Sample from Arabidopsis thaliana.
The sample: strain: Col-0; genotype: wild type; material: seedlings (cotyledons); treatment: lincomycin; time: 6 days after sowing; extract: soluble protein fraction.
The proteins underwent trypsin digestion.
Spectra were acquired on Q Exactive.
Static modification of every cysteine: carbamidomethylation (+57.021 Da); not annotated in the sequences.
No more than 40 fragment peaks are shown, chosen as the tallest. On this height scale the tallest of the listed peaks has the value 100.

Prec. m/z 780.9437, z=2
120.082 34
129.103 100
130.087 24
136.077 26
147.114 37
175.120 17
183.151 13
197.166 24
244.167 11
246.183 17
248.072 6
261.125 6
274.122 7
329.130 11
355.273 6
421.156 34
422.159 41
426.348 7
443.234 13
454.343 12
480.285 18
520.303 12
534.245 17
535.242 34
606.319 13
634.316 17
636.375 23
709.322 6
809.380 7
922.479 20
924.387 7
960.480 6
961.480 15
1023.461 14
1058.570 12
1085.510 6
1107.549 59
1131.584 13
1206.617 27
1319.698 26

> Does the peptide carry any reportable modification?
No, none to report.

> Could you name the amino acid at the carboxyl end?
Lysine, i.e. K.

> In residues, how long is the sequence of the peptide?
Its length is 15 residues.

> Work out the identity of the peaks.
147.114  y1 +K
246.183  y2 +V
480.285  y4 +SF
636.375  y6 +GV
922.479  y9 +GND
1107.549  y11 +GQ
1206.617  y12 +V
1319.698  y13 +L
355.273  b3 +KIL
454.343  b4 +V
129.103  y1-H2O
130.087  y1-NH3
426.348  a4
120.082  imm(F)

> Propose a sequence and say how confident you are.
1. KILVGQGNDGVSFVK | near certain

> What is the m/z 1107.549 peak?
The ion y11 gives the peak at m/z 1107.549; it corresponds to the last 11 residues (GQGNDGVSFVK), charge 1+.